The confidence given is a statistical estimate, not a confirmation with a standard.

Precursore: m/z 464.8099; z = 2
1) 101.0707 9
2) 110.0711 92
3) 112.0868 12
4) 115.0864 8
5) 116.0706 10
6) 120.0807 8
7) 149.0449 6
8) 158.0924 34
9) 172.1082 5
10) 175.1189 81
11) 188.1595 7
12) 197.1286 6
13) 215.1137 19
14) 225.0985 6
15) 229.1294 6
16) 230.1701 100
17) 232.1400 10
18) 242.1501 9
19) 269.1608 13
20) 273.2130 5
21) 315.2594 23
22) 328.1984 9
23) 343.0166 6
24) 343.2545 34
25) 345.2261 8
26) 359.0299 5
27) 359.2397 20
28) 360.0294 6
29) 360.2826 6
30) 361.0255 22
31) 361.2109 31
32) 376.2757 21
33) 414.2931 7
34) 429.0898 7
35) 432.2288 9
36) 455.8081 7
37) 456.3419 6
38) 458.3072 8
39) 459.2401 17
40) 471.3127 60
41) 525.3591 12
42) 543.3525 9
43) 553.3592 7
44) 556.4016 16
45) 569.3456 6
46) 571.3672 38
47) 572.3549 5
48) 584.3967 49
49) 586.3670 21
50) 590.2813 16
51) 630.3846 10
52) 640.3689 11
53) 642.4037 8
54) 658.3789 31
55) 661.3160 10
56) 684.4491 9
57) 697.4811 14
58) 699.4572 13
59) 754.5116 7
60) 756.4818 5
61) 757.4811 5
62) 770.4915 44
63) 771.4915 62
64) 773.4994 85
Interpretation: (+229.16)-LAGLLGR
Reliability: 0.50
Not ruled out: (+229.16)-LAGLIGR 0.50
The I/L forms fit the peaks equally well.
Observed mass: 927.605 Da
Fragment annotation (top candidate): 230.17 cleaved tag, 175.12 y1, 471.31 b3, 584.40 b4, 343.25 b1, 158.09 y1-NH3, 315.26 a1, 586.37 y6, 215.11 y2-NH3, 556.40 a4, 697.48 b5, 112.09 imm. R-NH3, 232.14 y2, 242.15 int(AGL), 328.20 y3-NH3, 345.23 y3, 458.31 y4, 455.81 parent-H2O 2+, 414.29 b2, 569.35 y6-NH3

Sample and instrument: The sample originates from Rattus norvegicus. RIPA lysis, TCEP reduction, iodoacetamide alkylation, methanol/chloroform precipitation, trypsin/LysC digestion, TMT10plex labelling and pooling, TiO2 phosphopeptide enrichment; nano RP-LC MS/MS on an LTQ Orbitrap Elite with C18 PepMap columns. The protein sample was treated with trypsin for digestion. Instrument: LTQ Orbitrap Elite.